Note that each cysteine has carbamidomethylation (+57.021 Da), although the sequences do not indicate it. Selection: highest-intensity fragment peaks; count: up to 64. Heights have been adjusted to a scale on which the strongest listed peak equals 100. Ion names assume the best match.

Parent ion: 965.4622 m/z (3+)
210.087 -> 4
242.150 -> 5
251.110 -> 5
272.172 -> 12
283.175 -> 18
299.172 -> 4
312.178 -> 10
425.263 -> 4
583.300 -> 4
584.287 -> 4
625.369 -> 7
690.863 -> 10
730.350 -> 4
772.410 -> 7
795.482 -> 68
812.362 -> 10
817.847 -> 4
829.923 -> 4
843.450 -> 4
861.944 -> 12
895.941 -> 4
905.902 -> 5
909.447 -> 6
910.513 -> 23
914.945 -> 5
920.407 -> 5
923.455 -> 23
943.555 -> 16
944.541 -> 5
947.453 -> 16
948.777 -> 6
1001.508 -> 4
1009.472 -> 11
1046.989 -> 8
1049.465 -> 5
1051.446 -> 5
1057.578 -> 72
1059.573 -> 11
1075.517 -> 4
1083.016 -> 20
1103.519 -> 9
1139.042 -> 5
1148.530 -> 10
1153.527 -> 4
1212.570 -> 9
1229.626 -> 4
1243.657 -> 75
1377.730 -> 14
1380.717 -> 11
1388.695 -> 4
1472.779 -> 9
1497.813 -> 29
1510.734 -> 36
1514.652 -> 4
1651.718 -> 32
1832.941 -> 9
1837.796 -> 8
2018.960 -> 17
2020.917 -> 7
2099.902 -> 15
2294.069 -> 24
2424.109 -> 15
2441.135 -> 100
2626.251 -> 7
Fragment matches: y2 +HR 312.178 | y3 +L 425.263 | y7 795.482 | y8 +D 910.513 | y9 +F 1057.578 | y10 +W 1243.657 | y11 +H 1380.717 | y11 2+ 690.863 | y15 2+ 923.455 | y17 2+ +GD 1009.472 | y18 2+ +F 1083.016 | y19 +E 2294.069 | y20 +F 2441.135 | y22 +GK 2626.251 | b7 730.350 | b10 +FGD 1049.465 | b14 1514.652 | b15 +H 1651.718 | b16 +W 1837.796 | b18 +FD 2099.902 | y15-NH3 2+ 914.945 | y20-NH3 2424.109 | b3-H2O 251.110 | b6-H2O 583.300 | b6-NH3 584.287 | b15-NH3 2+ 817.847 | internal PGK 283.175
Rank 1: NGPGKFEFGDTSYNHWFDGLSLLHR (confidence 99%)
Elemental formula: C133H184N36O38 | Share of listed intensity explained: 64% | Bonds covered: 13 of 24 | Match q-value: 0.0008 | Protein: Uncharacterized protein (NEMVEDRAFT_v1g222532, A7T5C2) | Protein positions: 39-63 | Protein's organism: Nematostella vectensis | Precursor neutral mass: 2893.365 Da | Order not shown by the fragments: N1-P3, G4-K5, G9-D10, T11-N14, G19-L22, H24-R25

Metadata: The sample is from Nematostella vectensis. Protease used: trypsin. The measurements were made on Q Exactive. Note that fragments of known charge are reported as if singly charged.